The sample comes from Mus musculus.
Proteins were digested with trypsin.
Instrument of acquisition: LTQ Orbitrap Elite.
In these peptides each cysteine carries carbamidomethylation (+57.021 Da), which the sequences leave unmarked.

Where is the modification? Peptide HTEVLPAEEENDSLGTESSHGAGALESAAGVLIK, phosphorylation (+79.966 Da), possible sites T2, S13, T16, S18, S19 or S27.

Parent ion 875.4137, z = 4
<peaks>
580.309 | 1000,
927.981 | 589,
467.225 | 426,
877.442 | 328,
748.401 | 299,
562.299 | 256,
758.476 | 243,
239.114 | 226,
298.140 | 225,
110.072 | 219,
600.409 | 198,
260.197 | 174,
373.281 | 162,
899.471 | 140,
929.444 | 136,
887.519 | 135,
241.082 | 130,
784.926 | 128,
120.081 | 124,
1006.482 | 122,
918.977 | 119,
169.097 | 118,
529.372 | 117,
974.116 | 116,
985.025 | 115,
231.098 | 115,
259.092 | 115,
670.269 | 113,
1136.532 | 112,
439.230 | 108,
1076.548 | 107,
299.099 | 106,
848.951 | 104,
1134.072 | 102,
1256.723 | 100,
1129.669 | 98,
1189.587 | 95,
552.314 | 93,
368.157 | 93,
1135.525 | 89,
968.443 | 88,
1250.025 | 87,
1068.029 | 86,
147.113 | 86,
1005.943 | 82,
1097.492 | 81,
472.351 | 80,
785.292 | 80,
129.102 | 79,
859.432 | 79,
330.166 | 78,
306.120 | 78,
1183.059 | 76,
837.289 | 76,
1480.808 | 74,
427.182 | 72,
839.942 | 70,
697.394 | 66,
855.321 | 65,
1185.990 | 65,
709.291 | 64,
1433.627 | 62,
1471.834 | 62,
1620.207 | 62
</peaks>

The location is S13: HTEVLPAEEENDS[Phospho]LGTESSHGAGALESAAGVLIK. Checked against y19++ at 899.471 and y20++ at 927.981: S13 fits, no fit for T16. S13, not S18, is consistent with y18++ at 848.951, y19++ at 899.471 and y20++ at 927.981. On the basis of y18++ at 848.951, y19++ at 899.471 and y20++ at 927.981, the site that fits is S13, not S19.

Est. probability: 0.85
Not ruled out: HTEVLPAEEENDSLGTES[Phospho]SHGAGALESAAGVLIK (0.05)
Labelled peaks, taking the likeliest candidate: Imm-H 110.072, y1-H2O 129.102, y1 147.113, PA internal 169.097, TE internal 231.098, b2 239.114, EE-H2O internal 241.082, EE internal 259.092, y2 260.197, PAE internal 298.140, TEV internal 330.166, b3 368.157, y3 373.281, PAEE internal 427.182, a4 439.230, b4 467.225, y4 472.351, y5 529.372, a5 552.314, b5-H2O 562.299, b5 580.309, y6 600.409, PAEEEN internal 670.269, y15++ 697.394, b7 748.401, y8 758.476, y18-H2O++ 839.942, y18++ 848.951, b8-H2O 859.432, b8 877.442, y9 887.519, y19++ 899.471, y20-H2O++ 918.977, y20++ 927.981, b9 1006.482, y22++ 1068.029, y23-H3PO4++ 1076.548, b10 1135.525, b10 M+1 1136.532, b22++ 1185.990, b24++ 1250.025, y14 1256.723, b13-H3PO4 1433.627, y16 1480.808